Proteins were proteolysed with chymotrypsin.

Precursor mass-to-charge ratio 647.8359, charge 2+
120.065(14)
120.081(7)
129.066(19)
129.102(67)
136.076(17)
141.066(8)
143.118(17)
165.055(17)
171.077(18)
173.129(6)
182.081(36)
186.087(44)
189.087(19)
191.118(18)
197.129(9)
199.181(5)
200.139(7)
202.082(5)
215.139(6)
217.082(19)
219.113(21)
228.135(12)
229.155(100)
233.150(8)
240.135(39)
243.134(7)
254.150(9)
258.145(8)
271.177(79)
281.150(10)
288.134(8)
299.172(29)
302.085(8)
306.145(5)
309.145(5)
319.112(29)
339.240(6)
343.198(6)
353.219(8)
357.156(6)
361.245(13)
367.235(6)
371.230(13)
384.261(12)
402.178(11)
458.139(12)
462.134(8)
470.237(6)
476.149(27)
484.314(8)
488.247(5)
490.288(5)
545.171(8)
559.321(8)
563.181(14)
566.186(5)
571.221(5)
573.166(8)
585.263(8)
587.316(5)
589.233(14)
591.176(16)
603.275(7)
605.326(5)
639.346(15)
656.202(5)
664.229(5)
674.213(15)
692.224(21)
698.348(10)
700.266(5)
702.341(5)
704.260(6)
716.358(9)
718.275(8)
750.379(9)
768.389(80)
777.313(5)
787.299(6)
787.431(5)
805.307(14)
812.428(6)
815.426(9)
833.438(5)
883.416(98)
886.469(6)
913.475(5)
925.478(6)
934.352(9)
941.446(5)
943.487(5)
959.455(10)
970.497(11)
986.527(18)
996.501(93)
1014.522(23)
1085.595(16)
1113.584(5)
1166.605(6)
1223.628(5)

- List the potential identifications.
  AGGLLDERTTVY
Match confidence: 0.99
Not ruled out: -

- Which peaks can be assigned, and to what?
  129.066 = b2 | 136.076 = immonium Y | 182.081 = y1 | 186.087 = b3 | 228.135 = internal-GGL | 271.177 = a4 | 281.150 = y2 | 299.172 = b4 | 488.247 = internal-ERTT | 639.346 = y5 | 750.379 = y6-H2O | 768.389 = y6 | 812.428 = b8 | 883.416 = y7 | 913.475 = b9 | 986.527 = a10 | 996.501 = y8 | 1014.522 = b10 | 1085.595 = a11 | 1113.584 = b11 | 1166.605 = y10 | 1223.628 = y11